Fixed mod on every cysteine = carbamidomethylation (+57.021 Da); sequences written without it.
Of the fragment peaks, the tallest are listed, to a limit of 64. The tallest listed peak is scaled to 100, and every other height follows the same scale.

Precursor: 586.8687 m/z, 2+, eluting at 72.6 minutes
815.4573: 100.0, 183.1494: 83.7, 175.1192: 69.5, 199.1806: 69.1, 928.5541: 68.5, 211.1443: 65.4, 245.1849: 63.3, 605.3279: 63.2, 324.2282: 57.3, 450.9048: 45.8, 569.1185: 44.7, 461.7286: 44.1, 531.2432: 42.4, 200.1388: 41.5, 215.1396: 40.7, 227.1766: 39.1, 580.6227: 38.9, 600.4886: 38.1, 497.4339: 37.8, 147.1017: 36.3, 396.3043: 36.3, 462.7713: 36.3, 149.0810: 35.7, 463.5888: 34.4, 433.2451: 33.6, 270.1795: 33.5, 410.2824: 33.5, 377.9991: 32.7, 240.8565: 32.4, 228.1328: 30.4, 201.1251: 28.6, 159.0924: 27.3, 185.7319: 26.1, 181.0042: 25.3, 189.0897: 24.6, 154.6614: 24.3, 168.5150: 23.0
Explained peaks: 245.1849 y2 +IL, 200.1388 b2 +AK, 605.3279 b5 +LYE, 815.4573 b7 +PI, 928.5541 b8 +L, 227.1766 y2-H2O, 324.2282 internal-PIL
Sequence: AKLYEPILIL
P(correct): 70%
Runners-up: n/a
Neutral mass: 1171.723 Da

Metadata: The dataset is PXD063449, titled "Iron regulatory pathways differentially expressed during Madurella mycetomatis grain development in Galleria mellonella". The sample originates from Madurella mycetomatis. Sample conditions: strain: MM55; material: mycelia; treatment: iron limitation; time: 7 days; medium: iron-deplete yeast nitrogen base with glucose and glutamine, pH 6.5; extract: SDS lysate, FASP tryptic digest. The protease here was trypsin. MS instrument: Q Exactive | fragmentation: HCD.